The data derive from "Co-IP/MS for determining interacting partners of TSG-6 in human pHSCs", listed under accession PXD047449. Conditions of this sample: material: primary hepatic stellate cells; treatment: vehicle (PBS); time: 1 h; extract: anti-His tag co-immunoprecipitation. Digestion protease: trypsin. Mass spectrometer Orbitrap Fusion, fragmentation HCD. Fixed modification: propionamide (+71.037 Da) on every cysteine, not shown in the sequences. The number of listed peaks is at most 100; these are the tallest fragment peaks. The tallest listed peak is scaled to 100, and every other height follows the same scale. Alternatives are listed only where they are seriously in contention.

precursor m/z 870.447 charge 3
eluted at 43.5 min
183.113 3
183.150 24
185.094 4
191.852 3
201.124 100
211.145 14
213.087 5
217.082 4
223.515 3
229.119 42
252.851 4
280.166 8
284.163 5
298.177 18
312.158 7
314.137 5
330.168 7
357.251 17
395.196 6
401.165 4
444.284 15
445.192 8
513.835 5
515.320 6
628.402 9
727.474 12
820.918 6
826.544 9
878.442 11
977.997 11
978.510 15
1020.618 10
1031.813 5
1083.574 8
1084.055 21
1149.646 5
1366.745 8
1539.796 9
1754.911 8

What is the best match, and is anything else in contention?
1. DITDPLSLNTCTDEGHVVLASPLK (very strong)

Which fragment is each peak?
mz,ion
357.251,y3
444.284,y4
515.320,y5
628.402,y6
727.474,y7
826.544,y8
1020.618,y10
1149.646,y11
1539.796,y14
820.918,y15(2+)
977.997,y18(2+)
229.119,b2
330.168,b3
445.192,b4
312.158,b3-H2O
201.124,a2
183.150,PL-CO internal
185.094,SP internal
211.145,PL internal
213.087,DP internal
217.082,TD internal
280.166,PLS-H2O internal
298.177,PLS internal
314.137,TDP internal

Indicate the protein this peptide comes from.
7SK snRNA methylphosphate capping enzyme (MEPCE, Q7L2J0), residues 234 to 257.